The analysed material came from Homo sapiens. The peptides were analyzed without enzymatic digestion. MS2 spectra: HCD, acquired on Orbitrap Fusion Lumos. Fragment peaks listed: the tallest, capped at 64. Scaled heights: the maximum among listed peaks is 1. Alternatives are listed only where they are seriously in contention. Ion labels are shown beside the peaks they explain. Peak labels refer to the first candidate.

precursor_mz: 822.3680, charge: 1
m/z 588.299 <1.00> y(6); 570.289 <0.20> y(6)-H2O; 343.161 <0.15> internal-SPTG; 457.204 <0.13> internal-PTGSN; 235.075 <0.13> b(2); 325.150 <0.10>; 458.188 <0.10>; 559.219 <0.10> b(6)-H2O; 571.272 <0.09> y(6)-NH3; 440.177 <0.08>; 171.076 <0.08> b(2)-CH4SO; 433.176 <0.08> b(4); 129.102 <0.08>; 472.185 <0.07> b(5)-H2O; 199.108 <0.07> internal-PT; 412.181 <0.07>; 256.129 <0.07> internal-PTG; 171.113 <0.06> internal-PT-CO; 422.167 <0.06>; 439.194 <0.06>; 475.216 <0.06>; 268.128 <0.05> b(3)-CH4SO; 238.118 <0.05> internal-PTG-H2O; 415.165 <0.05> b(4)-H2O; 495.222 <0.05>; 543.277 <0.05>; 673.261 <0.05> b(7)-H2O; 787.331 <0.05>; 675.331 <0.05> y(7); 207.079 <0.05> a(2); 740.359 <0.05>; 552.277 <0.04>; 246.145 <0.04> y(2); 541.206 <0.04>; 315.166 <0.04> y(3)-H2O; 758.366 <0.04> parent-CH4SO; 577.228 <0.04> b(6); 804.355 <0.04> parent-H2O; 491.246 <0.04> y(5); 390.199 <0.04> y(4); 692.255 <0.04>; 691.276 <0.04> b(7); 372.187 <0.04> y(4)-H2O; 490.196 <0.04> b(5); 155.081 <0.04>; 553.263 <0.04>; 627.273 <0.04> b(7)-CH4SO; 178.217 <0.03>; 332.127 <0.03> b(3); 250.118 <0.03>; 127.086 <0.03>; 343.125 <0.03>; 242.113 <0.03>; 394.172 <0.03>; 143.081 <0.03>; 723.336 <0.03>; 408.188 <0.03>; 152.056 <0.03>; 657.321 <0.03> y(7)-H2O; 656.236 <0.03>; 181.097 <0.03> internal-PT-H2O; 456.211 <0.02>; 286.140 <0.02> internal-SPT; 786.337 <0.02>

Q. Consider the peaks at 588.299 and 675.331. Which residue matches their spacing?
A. The match is serine (S): gap 87.032, residue mass 87.032.

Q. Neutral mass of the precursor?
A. Mass (neutral) 821.361 Da, computed as (m/z − 1.00728) × 1.

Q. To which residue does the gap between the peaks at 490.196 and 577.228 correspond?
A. Observed difference: 87.032. Matching residue: serine (S). Residue mass: 87.032.

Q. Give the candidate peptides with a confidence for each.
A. M(ox)SPTGSNL
ID confidence: confident

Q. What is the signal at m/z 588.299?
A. m/z 588.299 = y(6); the last 6 residues (PTGSNL), charge 1+.

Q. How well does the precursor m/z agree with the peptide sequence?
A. The calculated m/z equals 822.3662; accordingly, the error equals +2.2 ppm.